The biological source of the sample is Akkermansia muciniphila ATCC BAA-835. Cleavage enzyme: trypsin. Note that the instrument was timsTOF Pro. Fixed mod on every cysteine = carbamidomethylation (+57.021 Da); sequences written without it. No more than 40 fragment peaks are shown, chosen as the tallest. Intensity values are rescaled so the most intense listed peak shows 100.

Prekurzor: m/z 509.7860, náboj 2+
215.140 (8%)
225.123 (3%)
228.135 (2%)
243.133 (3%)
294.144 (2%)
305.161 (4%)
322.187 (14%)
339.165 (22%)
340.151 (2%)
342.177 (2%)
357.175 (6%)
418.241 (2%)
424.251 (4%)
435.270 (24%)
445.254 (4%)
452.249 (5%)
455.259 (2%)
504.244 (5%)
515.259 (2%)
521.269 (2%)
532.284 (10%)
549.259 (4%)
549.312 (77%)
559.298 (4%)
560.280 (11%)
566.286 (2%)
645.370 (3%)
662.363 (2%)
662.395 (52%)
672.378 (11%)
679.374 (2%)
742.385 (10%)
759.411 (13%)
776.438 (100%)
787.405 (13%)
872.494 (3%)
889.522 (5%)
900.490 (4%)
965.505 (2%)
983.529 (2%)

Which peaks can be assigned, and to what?
  322.19 y2
  435.27 y3
  549.31 y4
  662.40 y5
  776.44 y6
  889.52 y7
  243.13 b2
  357.18 b3
  305.16 y2-NH3
  418.24 y3-NH3
  532.28 y4-NH3
  645.37 y5-NH3
  759.41 y6-NH3
  872.49 y7-NH3
  225.12 b2-H2O
  339.17 b3-H2O
  340.15 b3-NH3
  452.25 b4-H2O
  566.29 b5-H2O
  679.37 b6-H2O
  215.14 a2
  228.14 internal-LN
  342.18 internal-NLN
  455.26 internal-LNLN

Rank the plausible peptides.
ELNLNLFR
How sure: 99%